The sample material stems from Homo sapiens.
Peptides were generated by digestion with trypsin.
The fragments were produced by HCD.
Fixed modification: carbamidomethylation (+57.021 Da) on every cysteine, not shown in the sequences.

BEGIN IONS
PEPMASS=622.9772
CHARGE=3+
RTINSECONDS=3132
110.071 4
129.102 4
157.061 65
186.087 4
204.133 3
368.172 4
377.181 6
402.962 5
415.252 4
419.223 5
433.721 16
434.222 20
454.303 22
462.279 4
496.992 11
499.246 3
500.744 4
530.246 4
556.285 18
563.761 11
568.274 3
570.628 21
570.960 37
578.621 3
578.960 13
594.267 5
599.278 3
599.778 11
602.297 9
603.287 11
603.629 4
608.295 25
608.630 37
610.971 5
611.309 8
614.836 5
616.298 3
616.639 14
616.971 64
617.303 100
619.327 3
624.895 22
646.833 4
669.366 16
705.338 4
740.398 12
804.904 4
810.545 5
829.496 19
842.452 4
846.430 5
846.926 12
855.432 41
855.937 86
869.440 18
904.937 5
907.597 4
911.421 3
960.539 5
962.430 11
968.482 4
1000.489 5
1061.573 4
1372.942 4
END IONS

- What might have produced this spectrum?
  - [Acetyl]-DTSLHSALMEAIHSAGGK [strong]

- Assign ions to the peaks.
  110.071 Imm-H
129.102 y1-H2O+
186.087 int(AGG)
204.133 y2+
419.223 y5+
434.222 b8++
500.744 y10++
556.285 y6+
570.628 y17+++
570.960 y17+++ M+1
599.778 b11++
616.971 prec-H2O+++
617.303 prec-NH3+++
669.366 y7+
740.398 y8+
804.904 y16++
846.430 y17-H2O++
846.926 y17-NH3++
855.432 y17++
869.440 y9+
1000.489 y10+